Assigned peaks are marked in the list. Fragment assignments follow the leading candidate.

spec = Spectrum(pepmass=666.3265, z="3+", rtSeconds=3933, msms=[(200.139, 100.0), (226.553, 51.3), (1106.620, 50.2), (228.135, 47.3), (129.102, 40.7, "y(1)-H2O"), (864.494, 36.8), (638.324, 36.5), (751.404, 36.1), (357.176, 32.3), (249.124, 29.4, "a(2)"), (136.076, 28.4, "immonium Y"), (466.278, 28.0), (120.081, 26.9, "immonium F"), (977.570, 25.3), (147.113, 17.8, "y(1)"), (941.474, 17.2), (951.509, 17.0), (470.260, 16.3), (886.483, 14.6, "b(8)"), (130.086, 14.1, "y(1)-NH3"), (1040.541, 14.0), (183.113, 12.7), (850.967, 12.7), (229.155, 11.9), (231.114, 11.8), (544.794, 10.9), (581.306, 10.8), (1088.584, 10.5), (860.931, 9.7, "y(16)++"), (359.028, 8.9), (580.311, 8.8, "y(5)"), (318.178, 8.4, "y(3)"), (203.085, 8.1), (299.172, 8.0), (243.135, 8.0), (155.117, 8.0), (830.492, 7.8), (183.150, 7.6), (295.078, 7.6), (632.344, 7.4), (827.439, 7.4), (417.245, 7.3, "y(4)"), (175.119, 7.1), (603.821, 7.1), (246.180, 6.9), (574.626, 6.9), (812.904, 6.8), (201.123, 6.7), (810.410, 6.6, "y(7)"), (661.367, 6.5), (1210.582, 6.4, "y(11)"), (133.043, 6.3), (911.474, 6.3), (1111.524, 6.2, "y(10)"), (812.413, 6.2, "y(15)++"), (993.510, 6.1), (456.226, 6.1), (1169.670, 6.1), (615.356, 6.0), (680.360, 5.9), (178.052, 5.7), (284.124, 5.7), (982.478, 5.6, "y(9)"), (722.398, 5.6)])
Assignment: EFPGEVKVEGDVMYVNGK [firm, 99%]
PTMs: none
Chemical formula: C89H137N21O29S
Calculated mass: 1995.9612 Da
Precursor error: -1.8 ppm
Bond coverage: 10 of 17
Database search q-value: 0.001
Protein's organism: Fervidobacterium changbaicum
Observed mass: 1995.958 Da

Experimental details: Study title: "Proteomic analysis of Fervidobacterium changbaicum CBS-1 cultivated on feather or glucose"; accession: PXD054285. Sample: Fervidobacterium changbaicum. The sample: strain: CBS-1; genome: CP026721. The digestion used trypsin. The spectra were recorded on Orbitrap Exploris 480.